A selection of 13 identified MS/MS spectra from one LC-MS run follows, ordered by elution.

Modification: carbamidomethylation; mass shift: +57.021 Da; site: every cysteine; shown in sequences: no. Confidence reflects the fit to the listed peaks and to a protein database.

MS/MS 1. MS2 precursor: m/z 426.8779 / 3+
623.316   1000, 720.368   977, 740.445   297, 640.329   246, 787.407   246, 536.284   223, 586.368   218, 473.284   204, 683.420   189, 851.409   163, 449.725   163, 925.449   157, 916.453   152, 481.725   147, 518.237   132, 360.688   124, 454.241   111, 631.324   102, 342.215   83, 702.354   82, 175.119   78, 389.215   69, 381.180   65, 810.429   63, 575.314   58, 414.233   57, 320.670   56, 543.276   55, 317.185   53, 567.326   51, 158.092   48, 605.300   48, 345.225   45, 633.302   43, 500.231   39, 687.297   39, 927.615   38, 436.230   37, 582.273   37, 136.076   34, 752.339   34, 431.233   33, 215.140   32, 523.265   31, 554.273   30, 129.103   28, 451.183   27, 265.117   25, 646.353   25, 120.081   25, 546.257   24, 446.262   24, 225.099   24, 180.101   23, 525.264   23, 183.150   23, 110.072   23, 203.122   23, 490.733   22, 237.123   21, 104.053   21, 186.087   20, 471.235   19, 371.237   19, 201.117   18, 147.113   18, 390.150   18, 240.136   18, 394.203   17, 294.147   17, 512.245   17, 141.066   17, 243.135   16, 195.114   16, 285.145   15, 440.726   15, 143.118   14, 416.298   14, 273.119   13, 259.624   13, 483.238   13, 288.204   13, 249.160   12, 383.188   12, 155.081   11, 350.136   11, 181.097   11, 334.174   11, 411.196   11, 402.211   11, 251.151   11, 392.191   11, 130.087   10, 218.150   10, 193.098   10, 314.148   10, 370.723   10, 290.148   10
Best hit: NALEGYLHSM[+15.9949]K, probability 90%
Modifications: oxidation on M10
Intensity explained: 23%
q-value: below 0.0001
Residues the ladder does not order: N1-A2, G5-Y6
Marked peaks: 787.407 is y7-CH4SO | 851.409 is y7 | 449.725 is b8++ | 916.453 is y8-CH4SO | 481.725 is y8-H2O++ | 518.237 is y4 | 454.241 is y4-CH4SO | 631.324 is y5 | 381.180 is y3 | 567.326 is y5-CH4SO | 158.092 is a2 | 500.231 is y4-H2O | 136.076 is imm. Y | 129.103 is y1-H2O | 110.072 is imm. H | 490.733 is y8++ | 104.053 is imm. M | 186.087 is b2 | 147.113 is y1 | 294.147 is y2 | 259.624 is y4++ | 130.087 is y1-NH3

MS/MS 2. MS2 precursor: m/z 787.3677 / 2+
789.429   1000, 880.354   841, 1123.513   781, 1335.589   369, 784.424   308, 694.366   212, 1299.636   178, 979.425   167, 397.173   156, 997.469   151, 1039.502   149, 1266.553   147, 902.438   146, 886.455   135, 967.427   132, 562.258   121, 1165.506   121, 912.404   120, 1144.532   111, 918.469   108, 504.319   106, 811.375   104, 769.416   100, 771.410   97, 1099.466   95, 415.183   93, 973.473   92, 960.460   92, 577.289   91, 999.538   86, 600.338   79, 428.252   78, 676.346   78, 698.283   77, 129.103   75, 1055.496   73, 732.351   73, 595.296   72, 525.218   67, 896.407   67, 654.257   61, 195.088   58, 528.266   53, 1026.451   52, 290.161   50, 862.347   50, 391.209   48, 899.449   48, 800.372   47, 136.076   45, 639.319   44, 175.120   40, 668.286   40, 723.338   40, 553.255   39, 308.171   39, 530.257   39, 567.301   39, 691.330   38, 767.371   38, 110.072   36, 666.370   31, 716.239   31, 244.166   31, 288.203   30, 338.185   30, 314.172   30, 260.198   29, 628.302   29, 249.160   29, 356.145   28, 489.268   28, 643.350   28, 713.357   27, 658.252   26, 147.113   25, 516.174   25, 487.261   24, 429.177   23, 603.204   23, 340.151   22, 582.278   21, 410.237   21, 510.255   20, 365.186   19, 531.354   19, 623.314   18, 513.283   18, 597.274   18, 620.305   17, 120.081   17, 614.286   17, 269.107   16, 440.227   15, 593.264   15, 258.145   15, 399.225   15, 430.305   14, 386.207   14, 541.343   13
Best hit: HGITWVPEECSMK, probability 90%
Modifications: only the fixed ones
Intensity explained: 25%
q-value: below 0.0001
Residues the ladder does not order: H1-G2, P7-E8, S11-M12
Marked peaks: 880.354 is y7 | 694.366 is b6 | 979.425 is y8 | 1266.553 is y10 | 1165.506 is y9 | 577.289 is b5-H2O | 129.103 is y1-H2O | 595.296 is b5 | 525.218 is y4 | 654.257 is y5 | 195.088 is b2 | 290.161 is b3-H2O | 862.347 is y7-H2O | 391.209 is b4-H2O | 308.171 is b3 | 110.072 is imm. H | 666.370 is a6 | 356.145 is int PEE | 147.113 is y1 | 516.174 is int PEEC | 365.186 is y3
Likely also present: VAVEYLDPSPEVQK (2+), giving 399.225 is b4 | 600.338 is y5 | 784.424 is y7 | 899.449 is y8

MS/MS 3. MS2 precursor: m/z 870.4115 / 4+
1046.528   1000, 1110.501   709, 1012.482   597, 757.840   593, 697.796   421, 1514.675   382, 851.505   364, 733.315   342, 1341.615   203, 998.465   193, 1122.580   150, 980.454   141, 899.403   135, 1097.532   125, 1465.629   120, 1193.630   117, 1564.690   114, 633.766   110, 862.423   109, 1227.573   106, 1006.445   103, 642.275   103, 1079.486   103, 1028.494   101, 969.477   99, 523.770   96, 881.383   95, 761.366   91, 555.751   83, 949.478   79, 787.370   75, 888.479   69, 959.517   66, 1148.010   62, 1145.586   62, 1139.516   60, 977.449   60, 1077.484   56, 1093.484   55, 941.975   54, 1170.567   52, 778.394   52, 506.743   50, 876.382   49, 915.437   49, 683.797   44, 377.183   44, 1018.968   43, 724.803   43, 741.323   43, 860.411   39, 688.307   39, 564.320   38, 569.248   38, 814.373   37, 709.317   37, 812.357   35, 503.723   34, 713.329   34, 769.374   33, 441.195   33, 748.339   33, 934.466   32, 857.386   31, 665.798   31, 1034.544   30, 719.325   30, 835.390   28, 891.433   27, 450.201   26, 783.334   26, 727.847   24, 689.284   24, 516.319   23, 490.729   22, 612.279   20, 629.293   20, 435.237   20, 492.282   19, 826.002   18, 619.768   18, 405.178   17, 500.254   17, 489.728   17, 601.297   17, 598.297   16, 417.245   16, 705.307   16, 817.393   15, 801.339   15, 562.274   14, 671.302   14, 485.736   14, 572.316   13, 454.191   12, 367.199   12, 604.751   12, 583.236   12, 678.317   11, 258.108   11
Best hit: IM[+15.9949]EDHVASVVAGEAQEENVINSQPQGTETSHR, probability 90%
Modifications: oxidation on M2
Intensity explained: 24%
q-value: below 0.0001
Residues the ladder does not order: I1-V6, A11-A14, Q15-V19, S22-Q23, G26-T27, T29-R32
Marked peaks: 1012.482 is y9 | 1341.615 is y12 | 998.465 is b9 | 980.454 is b9-H2O | 899.403 is b8 | 1097.532 is b10 | 1227.573 is y11 | 881.383 is b8-H2O | 787.370 is y7 | 506.743 is y9++ | 915.437 is y8 | 1018.968 is y18-NH3++ | 741.323 is b6 | 812.357 is b7 | 713.329 is b14++ | 769.374 is y7-H2O | 441.195 is b8-H2O++ | 934.466 is b9-CH4SO | 835.390 is b8-CH4SO | 450.201 is b8++ | 727.847 is y13++ | 490.729 is b9-H2O++ | 612.279 is y5-NH3 | 629.293 is y5 | 500.254 is y4 | 671.302 is y12++ | 258.108 is int AGE

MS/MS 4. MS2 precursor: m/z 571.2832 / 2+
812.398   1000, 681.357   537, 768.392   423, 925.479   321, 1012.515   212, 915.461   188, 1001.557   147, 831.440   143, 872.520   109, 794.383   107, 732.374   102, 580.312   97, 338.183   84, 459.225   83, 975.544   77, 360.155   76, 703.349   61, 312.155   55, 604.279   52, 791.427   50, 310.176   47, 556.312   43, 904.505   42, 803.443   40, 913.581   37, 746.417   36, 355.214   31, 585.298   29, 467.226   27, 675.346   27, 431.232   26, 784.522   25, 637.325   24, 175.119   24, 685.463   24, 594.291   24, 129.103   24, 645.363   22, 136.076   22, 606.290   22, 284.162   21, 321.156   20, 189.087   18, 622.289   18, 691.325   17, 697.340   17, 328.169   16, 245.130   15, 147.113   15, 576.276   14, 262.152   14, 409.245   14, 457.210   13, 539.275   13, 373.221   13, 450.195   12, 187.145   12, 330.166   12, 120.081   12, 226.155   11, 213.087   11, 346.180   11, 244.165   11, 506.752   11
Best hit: DTIMTLEYR, probability 99%
Modifications: none
Intensity explained: 50%
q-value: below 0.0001
Residues the ladder does not order: D1-T2
Marked peaks: 812.398 is y6 | 681.357 is y5 | 925.479 is y7 | 794.383 is y6-H2O | 580.312 is y4 | 338.183 is y2 | 312.155 is b3-H2O | 467.226 is y3 | 675.346 is b6 | 175.119 is y1 | 136.076 is imm. Y | 321.156 is y2-NH3 | 189.087 is a2 | 328.169 is int TIM-H2O | 245.130 is int IM | 450.195 is y3-NH3 | 330.166 is b3 | 346.180 is int TIM

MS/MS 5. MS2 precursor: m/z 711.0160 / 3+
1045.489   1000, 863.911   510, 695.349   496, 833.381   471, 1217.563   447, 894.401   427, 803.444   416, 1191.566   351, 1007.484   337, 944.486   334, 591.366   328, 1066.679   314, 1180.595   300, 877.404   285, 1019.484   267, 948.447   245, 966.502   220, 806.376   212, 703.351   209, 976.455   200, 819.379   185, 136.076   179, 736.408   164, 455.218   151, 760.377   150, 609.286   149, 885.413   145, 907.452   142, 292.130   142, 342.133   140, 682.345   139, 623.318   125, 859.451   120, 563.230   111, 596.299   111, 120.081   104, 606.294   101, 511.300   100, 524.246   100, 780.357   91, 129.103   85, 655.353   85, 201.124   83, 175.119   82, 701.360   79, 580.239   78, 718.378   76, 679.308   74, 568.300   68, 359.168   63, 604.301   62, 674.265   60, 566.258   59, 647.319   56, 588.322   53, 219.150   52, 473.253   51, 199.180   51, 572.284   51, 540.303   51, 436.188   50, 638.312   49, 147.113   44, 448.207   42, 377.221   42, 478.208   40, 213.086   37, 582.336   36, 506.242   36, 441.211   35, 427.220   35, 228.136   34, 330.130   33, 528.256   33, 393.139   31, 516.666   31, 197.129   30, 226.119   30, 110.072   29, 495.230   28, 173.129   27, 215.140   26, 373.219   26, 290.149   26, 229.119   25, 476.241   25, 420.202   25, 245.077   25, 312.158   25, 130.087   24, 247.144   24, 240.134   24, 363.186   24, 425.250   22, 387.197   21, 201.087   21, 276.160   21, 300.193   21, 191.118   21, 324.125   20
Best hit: EHGTVVISEATLNTVCGGMR, probability 90%
Modifications: only the fixed ones
Intensity explained: 14%
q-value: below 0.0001
Residues the ladder does not order: E1-G3, T4-V5, S8-T11, G18-M19
Marked peaks: 894.401 is y8 | 1007.484 is y9 | 736.408 is b7 | 623.318 is b6 | 524.246 is b5 | 780.357 is y7 | 175.119 is y1 | 580.239 is y5 | 718.378 is b7-H2O | 679.308 is y6 | 506.242 is b5-H2O | 110.072 is imm. H | 495.230 is y9-H2O++ | 420.202 is y4 | 312.158 is b6++ | 363.186 is y3 | 324.125 is b3

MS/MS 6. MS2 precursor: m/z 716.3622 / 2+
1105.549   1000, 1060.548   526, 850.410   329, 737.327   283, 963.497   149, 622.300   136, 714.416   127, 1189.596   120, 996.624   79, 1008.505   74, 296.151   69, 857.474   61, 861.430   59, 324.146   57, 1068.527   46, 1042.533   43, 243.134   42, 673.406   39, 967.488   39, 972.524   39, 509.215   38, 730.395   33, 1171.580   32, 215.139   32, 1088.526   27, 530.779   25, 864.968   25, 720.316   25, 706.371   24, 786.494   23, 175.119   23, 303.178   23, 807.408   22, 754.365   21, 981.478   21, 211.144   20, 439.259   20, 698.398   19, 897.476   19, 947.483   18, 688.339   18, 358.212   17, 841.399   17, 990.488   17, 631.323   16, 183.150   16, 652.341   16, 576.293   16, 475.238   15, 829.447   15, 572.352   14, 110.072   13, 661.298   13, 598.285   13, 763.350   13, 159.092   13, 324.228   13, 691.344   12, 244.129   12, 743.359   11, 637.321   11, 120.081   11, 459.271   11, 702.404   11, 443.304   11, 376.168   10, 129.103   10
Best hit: LEEPLLDLSCSR, probability 99%
Modifications: only the fixed ones
Intensity explained: 44%
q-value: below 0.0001
Residues the ladder does not order: L1-E2, S9-S11
Marked peaks: 1060.548 is y9 | 850.410 is y7 | 737.327 is y6 | 963.497 is y8 | 622.300 is y5 | 1189.596 is y10 | 1042.533 is y9-H2O | 243.134 is b2 | 509.215 is y4 | 1171.580 is y10-H2O | 215.139 is a2 | 530.779 is y9++ | 175.119 is y1 | 211.144 is int PL | 439.259 is int PLLD | 183.150 is int PL-CO | 324.228 is int PLL

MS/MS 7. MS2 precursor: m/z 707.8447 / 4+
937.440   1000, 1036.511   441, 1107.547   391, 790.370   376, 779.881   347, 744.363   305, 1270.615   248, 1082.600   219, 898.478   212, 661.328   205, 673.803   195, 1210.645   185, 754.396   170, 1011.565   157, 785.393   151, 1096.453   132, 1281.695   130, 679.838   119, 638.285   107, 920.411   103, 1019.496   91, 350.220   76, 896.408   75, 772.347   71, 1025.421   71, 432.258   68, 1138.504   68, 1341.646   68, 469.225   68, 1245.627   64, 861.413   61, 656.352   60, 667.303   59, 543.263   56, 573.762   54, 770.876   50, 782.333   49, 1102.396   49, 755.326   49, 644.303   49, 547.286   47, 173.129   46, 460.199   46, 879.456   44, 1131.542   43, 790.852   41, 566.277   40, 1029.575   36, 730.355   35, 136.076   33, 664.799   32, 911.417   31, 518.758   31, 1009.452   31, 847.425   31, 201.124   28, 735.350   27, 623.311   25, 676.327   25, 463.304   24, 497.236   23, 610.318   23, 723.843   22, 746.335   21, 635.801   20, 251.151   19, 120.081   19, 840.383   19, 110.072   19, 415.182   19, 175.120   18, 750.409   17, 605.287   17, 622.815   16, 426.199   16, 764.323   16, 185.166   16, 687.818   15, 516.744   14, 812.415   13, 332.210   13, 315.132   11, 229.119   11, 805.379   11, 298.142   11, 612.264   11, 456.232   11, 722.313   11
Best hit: LVHLSEAEHDLNEAYAVFENDKER, probability 99%
Modifications: none
Intensity explained: 59%
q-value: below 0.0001
Residues the ladder does not order: L1-H3, S5-A7, H9-D10, K22-E23
Marked peaks: 937.440 is y7 | 1036.511 is y8 | 1107.547 is y9 | 790.370 is y6 | 779.881 is b14++ | 744.363 is b13++ | 1270.615 is y10 | 661.328 is y5 | 679.838 is b12++ | 920.411 is y7-NH3 | 350.220 is b3 | 432.258 is y3 | 1341.646 is y11 | 469.225 is y7++ | 861.413 is b15++ | 770.876 is b14-H2O++ | 644.303 is y5-NH3 | 547.286 is y4 | 173.129 is int LS-CO | 879.456 is b8 | 1131.542 is b10 | 566.277 is b10++ | 136.076 is imm. Y | 518.758 is y8++ | 201.124 is int LS | 735.350 is b13-H2O++ | 463.304 is b4 | 251.151 is int HL | 120.081 is imm. F | 110.072 is imm. H | 175.120 is y1 | 750.409 is b7 | 622.815 is b11++ | 185.166 is a2 | 332.210 is b3-H2O | 315.132 is int NEA | 229.119 is int DL

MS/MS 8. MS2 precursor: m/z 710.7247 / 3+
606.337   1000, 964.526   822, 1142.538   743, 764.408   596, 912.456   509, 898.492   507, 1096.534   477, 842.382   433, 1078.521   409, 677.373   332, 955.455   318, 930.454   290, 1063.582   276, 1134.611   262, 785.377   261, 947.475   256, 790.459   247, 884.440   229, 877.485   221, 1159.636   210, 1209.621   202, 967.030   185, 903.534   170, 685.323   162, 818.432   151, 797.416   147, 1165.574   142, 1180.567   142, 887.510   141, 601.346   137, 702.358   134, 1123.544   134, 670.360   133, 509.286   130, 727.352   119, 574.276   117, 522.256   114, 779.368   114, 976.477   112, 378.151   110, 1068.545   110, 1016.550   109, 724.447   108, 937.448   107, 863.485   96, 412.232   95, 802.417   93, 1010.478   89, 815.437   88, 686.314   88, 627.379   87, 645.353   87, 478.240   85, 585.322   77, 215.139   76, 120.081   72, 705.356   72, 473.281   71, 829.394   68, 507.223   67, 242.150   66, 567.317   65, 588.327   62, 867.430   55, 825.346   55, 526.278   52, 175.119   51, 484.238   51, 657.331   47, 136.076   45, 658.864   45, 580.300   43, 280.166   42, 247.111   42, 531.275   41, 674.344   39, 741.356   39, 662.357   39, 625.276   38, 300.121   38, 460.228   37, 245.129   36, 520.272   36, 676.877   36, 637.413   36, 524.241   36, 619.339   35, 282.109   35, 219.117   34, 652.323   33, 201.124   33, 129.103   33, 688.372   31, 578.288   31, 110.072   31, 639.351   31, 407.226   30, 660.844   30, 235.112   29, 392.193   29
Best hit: QPVVDYIDPSLLLAPPHQK, probability 99%
Modifications: none
Intensity explained: 30%
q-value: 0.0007
Residues the ladder does not order: Q1-Y6, P9-L11, H17-K19
Marked peaks: 606.337 is y5 | 912.456 is b8-H2O | 1096.534 is b10-H2O | 677.373 is y6 | 930.454 is b8 | 790.459 is y7 | 1209.621 is b11-H2O | 903.534 is y8 | 685.323 is b6-NH3 | 797.416 is b7-H2O | 702.358 is b6 | 509.286 is y4 | 522.256 is b5-NH3 | 412.232 is y3 | 1010.478 is b9-NH3 | 815.437 is b7 | 136.076 is imm. Y | 300.121 is int DPS | 282.109 is int DPS-H2O | 129.103 is y1-H2O | 110.072 is imm. H | 407.226 is b4-NH3

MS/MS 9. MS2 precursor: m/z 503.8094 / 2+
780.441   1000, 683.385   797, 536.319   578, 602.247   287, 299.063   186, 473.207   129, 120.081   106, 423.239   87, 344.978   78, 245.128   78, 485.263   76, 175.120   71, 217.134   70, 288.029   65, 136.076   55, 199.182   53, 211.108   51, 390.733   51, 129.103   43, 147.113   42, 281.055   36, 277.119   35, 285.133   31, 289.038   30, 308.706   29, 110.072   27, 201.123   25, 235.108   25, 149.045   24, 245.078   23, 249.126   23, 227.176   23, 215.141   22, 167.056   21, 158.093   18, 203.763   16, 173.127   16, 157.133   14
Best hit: LLPFLTFR, probability 95%
Modifications: none
Intensity explained: 67%
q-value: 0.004
Residues the ladder does not order: T6-F7
Marked peaks: 780.441 is y6 | 683.385 is y5 | 536.319 is y4 | 120.081 is imm. F | 423.239 is y3 | 245.128 is int PF | 175.120 is y1 | 217.134 is int PF-CO | 199.182 is a2 | 227.176 is b2 | 215.141 is int LT | 158.093 is y1-NH3

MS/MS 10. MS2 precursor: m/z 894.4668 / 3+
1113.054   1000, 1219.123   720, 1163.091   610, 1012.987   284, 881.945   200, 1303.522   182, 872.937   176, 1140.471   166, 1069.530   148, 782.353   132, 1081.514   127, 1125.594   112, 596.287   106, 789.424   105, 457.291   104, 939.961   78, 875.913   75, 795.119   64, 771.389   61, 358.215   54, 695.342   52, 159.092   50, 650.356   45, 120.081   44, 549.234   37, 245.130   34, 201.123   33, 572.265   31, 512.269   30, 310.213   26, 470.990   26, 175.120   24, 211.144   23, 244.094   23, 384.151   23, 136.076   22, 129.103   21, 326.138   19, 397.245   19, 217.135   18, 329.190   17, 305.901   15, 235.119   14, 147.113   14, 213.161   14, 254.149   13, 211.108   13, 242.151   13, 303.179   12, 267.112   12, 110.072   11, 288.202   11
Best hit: FPLVSIFDADRLPENFFTDGRPK, probability 90%
Modifications: none
Intensity explained: 56%
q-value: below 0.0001
Residues the ladder does not order: F1-P2, V4-S5, F7-D8, A9-D19, G20-P22
Marked peaks: 1113.054 is b19++ | 1219.123 is y21++ | 1012.987 is y17++ | 881.945 is y15++ | 872.937 is y15-H2O++ | 1069.530 is y18++ | 457.291 is y4 | 358.215 is b3 | 120.081 is imm. F | 245.130 is b2 | 201.123 is int SI | 310.213 is int PLV | 211.144 is int PL | 244.094 is int EN | 129.103 is y1-H2O | 397.245 is int PLVS | 217.135 is a2 | 147.113 is y1 | 213.161 is int LV

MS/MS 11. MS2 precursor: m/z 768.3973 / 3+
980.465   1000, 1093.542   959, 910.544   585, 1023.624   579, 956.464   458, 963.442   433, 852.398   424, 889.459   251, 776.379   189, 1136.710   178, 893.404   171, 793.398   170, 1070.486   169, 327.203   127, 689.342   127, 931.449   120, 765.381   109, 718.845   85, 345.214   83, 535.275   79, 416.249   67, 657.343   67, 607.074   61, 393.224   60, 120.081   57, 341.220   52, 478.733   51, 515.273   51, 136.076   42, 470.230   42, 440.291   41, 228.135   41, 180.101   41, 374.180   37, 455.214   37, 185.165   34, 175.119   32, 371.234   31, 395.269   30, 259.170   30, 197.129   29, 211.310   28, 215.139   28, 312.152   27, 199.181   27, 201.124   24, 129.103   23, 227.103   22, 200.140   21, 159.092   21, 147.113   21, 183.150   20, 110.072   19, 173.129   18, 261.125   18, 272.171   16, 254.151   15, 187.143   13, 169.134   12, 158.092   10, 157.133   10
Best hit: [+42.0106]-AM[+15.9949]KYVAAYLM[+15.9949]VVLSGTDAPTK, probability 90%
Modifications: acetylation on the N-terminus, oxidation on M2 and oxidation on M10
Intensity explained: 22%
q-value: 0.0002
Residues the ladder does not order: A1-A7, M10-V12, G15-D17, P19-T20
Marked peaks: 956.464 is b8 | 889.459 is y9 | 776.379 is y8 | 793.398 is b7 | 327.203 is y3-H2O | 689.342 is y7 | 345.214 is y3 | 535.275 is b9++ | 416.249 is y4 | 478.733 is b8++ | 136.076 is imm. Y | 129.103 is y1-H2O | 147.113 is y1

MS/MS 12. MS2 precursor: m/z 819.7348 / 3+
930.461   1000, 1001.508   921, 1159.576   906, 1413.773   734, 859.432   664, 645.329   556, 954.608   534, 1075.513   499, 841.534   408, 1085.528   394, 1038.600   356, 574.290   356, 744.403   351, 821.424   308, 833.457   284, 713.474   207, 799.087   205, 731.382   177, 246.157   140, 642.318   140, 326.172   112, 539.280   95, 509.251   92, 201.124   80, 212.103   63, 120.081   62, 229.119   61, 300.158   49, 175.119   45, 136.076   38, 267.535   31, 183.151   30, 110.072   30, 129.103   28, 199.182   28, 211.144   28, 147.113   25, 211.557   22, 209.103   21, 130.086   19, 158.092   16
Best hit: DLAGTVEAAGEAAAASAAADVAAAADAR, probability 90%
Modifications: none
Intensity explained: 57%
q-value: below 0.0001
Residues the ladder does not order: D1-L2, G4-A12, S16-A17, A23-D26
Marked peaks: 930.461 is y10 | 1001.508 is y11 | 1159.576 is y13 | 859.432 is y9 | 645.329 is y7 | 1085.528 is b12 | 574.290 is y6 | 744.403 is y8 | 246.157 is y2 | 642.318 is y15-H2O++ | 539.280 is b6-H2O | 201.124 is a2 | 229.119 is b2 | 300.158 is b3 | 175.119 is y1 | 158.092 is y1-NH3

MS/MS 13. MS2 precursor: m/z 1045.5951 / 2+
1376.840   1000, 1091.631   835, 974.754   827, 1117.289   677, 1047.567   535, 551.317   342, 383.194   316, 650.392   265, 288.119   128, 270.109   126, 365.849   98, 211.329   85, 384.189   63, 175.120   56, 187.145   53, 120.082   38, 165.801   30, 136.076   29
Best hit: ADTIVDVATLTGAVIVALGYK, probability 90%
Modifications: none
Intensity explained: 55%
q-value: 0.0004
Residues the ladder does not order: A1-T3, I4-V7, A8-L10, T11-I15, A17-K21
Marked peaks: 1376.840 is y14 | 1091.631 is y11 | 551.317 is y5 | 383.194 is b4-H2O | 650.392 is y6 | 288.119 is b3 | 270.109 is b3-H2O | 136.076 is imm. Y

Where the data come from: The study covers Homo sapiens and Toxoplasma gondii RH. enzyme=trypsin. Instrument used: Q Exactive HF.